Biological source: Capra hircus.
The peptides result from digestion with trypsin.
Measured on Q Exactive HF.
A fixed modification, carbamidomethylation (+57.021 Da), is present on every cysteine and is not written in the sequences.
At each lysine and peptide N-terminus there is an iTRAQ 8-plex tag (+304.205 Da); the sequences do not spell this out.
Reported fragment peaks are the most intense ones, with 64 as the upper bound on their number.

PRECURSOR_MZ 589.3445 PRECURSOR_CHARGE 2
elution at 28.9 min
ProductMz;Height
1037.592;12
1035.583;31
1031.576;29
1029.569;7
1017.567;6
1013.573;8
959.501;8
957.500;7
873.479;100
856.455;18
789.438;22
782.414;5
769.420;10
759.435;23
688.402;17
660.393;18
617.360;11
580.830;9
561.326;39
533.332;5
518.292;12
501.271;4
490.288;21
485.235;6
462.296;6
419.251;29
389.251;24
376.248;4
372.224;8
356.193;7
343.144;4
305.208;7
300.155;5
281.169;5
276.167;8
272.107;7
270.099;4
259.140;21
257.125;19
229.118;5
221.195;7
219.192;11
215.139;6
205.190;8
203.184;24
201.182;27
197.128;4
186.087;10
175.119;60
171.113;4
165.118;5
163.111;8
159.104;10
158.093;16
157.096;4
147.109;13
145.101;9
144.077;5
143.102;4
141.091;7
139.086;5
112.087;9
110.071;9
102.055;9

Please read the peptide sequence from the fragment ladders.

The precursor's neutral mass is 1176.674 Da, given m/z 589.3445 and charge 2+.

y ladder, read from the C-terminal end, beginning with water plus a proton (19.018):
y1 175.119: +156.101 = R
y2 276.167: +101.048 = T
y3 389.251: +113.084 = L/I
y4 518.292: +129.041 = E
y5 617.360: +99.068 = V
y6 688.402: +71.042 = A
y7 759.435: +71.033 = A
From: last y ion; to: whole peptide (MH+); difference: 418.25 = N with the terminal +304.21

For the b series, read from the N-terminus and start from a proton (1.007):
b1 419.251: +418.244 = N with the terminal +304.21
b2 490.288: +71.037 = A
b3 561.326: +71.038 = A
b4 660.393: +99.067 = V
b5 789.438: +129.045 = E
Difference between MH+ less water and the last b ion: 370.23 = a gap, not read here

The matching sequence is NAAVELTR, which has a calculated mass of 1176.677 Da. The masses do not tell L from I, so that choice is not read from the ladders.

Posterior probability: 0.99
Peak annotations:
  175.119 y1
  276.167 y2
  389.251 y3
  518.292 y4
  617.360 y5
  688.402 y6
  759.435 y7
  419.251 b1
  490.288 b2
  561.326 b3
  660.393 b4
  789.438 b5
  158.093 y1-NH3
  259.140 y2-NH3
  372.224 y3-NH3
  501.271 y4-NH3
  462.296 a2
  533.332 a3
  580.830 parent-NH3^2
  171.113 AV internal
  197.128 LT-H2O internal
  215.139 LT internal
  229.118 VE internal
  300.155 AVE internal
  102.055 imm. E
  112.087 imm. R-NH3